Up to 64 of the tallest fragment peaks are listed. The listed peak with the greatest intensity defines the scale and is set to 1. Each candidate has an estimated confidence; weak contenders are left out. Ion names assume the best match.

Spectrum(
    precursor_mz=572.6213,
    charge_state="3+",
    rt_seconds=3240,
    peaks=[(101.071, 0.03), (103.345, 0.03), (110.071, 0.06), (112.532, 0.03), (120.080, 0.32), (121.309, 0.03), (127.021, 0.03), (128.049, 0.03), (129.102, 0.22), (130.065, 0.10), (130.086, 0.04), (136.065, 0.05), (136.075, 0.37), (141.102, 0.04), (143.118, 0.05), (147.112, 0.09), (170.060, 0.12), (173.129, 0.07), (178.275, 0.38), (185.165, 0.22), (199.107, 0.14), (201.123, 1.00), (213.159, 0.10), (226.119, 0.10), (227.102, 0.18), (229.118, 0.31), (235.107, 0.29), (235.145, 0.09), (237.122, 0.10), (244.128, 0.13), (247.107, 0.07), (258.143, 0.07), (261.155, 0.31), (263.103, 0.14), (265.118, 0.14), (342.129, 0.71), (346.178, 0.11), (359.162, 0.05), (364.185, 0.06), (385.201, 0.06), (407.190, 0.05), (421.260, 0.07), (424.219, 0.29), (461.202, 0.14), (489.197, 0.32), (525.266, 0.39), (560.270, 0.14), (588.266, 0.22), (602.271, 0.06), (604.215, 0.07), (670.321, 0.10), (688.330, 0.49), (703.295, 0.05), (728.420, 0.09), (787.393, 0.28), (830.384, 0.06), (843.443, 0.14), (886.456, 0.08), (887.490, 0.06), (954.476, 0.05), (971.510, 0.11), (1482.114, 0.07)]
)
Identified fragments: y1 = 147.112; y2 = 261.155; y3 = 424.219; y4 = 525.266; y5 = 688.330; y6 = 787.393; b2 = 229.118; b7 = 830.384; y1-H2O = 129.102; y1-NH3 = 130.086; y2-NH3 = 244.128; y3-NH3 = 407.190; y5-H2O = 670.321; y6-H2O^2 = 385.201; a2 = 201.123; PE-CO internal = 199.107; PE internal = 227.102; DF-CO internal = 235.107; YT-CO internal = 237.122; YT-H2O internal = 247.107; DF internal = 263.103; YT internal = 265.118; PED internal = 342.129; VYT-H2O internal = 346.178; VYT internal = 364.185; PEDF internal = 489.197; PEDFV internal = 588.266; Imm-F = 120.080; Imm-Y = 136.075
Possible peptides:
#1 DLLPEDFVVYTYNK, 99%
Elemental formula: C81H118N16O25 | Error: -1.9 ppm | Explained intensity: 71% | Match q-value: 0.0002 | Protein's organism: Homo sapiens | Precursor neutral mass: 1714.842 Da | Order not shown by the fragments: D1-L2, L3-F7

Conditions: Species sampled: Homo sapiens. Experimental condition: material: conditioned medium; strain: follower subpopulation. The digest was prepared with trypsin. Acquired on Thermo Orbitrap Fusion Lumos Tribrid with HCD.